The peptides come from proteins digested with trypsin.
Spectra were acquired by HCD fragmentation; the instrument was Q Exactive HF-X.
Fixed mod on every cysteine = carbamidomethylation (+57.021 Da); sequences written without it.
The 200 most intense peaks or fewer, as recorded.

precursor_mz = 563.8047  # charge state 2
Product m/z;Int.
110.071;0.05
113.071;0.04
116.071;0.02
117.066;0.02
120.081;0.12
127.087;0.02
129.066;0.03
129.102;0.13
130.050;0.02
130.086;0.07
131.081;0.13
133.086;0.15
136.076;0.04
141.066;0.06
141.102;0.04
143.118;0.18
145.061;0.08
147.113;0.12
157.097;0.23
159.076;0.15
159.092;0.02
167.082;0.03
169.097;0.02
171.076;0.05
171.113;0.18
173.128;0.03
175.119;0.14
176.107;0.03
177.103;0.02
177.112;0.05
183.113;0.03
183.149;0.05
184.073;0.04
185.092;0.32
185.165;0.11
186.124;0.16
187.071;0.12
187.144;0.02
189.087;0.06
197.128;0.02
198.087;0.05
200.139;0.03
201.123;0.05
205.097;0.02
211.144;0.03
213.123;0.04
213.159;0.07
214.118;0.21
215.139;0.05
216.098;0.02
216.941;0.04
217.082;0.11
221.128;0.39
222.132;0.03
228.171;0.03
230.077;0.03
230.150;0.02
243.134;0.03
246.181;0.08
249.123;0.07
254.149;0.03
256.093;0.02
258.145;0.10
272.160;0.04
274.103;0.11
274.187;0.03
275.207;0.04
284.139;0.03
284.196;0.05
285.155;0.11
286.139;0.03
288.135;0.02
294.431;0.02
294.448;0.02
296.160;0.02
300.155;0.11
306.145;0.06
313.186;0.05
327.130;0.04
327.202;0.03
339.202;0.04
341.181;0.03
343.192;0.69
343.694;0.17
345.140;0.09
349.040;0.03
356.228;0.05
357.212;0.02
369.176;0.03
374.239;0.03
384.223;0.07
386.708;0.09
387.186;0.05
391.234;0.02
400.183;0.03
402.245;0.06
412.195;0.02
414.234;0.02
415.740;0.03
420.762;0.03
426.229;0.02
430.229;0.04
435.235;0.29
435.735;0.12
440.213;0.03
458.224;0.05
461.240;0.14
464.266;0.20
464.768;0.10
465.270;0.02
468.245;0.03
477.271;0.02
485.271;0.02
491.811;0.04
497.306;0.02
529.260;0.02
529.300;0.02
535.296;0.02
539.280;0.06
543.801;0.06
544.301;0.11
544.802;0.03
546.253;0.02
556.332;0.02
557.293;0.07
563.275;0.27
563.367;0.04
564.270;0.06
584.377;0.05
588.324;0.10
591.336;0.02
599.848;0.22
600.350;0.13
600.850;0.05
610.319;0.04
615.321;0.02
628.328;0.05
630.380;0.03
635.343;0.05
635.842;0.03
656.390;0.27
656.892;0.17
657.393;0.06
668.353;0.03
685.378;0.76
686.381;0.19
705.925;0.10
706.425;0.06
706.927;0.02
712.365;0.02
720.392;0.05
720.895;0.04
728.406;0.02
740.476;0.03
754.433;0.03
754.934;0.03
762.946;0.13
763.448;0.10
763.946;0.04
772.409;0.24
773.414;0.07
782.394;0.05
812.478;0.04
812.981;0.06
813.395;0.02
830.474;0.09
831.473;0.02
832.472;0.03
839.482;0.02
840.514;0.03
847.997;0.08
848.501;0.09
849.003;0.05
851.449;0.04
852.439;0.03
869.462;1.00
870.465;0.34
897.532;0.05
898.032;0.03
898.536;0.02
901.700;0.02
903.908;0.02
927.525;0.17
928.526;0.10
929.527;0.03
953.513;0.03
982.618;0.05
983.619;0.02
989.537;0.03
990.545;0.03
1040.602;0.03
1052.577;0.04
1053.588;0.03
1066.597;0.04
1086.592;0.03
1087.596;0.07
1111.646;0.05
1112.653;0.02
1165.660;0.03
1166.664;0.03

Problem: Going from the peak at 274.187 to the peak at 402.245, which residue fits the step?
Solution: Taking the difference yields 128.058, in agreement with glutamine (Q), residue mass 128.059.

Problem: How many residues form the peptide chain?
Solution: The peptide is 10 residues long.

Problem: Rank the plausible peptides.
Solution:
1. SGLPSPWQVR: 0.99

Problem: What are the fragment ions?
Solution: 869.462 (y7+); 685.378 (y5+); 343.192 (y5++); 870.465 (y7+ M+1); 435.235 (y7++); 772.409 (y6+); 686.381 (y5+ M+1); 343.694 (y5++ M+1); 175.119 (y1+); 435.735 (y7++ M+1); 588.324 (y4+); 258.145 (b3+); 386.708 (y6++); 145.061 (b2+); 773.414 (y6+ M+1); 402.245 (y3+); 539.280 (b6+); 851.449 (y7-H2O+); 668.353 (y5-NH3+); 852.439 (y7-NH3+); 274.187 (y2+); 117.066 (a2+); 230.150 (a3+); 426.229 (y7-H2O++); 412.195 (PWQ internal); 159.092 (immonium W)